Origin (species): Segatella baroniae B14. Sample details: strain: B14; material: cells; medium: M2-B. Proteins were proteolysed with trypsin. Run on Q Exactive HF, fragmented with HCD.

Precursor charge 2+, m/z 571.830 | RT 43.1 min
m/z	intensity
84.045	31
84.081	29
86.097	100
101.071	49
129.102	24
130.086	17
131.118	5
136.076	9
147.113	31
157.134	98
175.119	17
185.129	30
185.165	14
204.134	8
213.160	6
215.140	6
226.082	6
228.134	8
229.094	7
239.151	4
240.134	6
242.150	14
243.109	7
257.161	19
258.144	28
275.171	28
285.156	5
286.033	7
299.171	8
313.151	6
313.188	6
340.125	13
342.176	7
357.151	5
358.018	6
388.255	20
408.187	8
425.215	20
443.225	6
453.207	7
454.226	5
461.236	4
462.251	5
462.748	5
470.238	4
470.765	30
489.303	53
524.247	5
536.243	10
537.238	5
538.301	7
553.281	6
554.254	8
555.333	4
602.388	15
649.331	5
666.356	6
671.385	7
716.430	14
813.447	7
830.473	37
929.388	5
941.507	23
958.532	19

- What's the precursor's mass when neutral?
  The value is 1141.645 Da, the product of (m/z − 1.00728) and 2.

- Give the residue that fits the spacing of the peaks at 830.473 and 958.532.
  It works out to 128.059, which fits glutamine (Q) (residue mass 128.059).

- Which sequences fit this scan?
  - ALQNNITIQK: very high, 99%

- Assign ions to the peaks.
  imm(L/I) (86.097) | a2 (157.134) | y4 (489.303) | imm(Q) (101.071) | y7 (830.473) | y1 (147.113) | imm(Q-17) (84.045) | y8-18^2+ (470.765) | b2 (185.129) | imm(K-17) (84.081) | y2 (275.171) | y2-17 (258.144) | y1-18 (129.102) | y8-17 (941.507) | y3 (388.255) | y8 (958.532) | y2-18 (257.161) | y1-17 (130.086) | y5 (602.388) | y6 (716.430) | internal LQ (242.150) | internal NI (228.134) | internal QN (243.109) | internal NN (229.094) | y7-17 (813.447) | internal NNI (342.176) | b3 (313.188) | internal NNIT (443.225) | internal IT (215.140) | internal QNN (357.151) | b5-17 (524.247) | internal LQNN (470.238)

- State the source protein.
  Outer membrane efflux protein (PBR_0522, D8DYZ4), residues 35 to 44.

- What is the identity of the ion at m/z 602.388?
  m/z 602.388 is assigned as y5, that is, the last 5 residues (ITIQK), charge 1+.

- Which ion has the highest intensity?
  The ion at m/z 86.097 is imm(L/I), corresponding to the immonium ion of leucine or isoleucine.

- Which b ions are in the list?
  b2 and b3.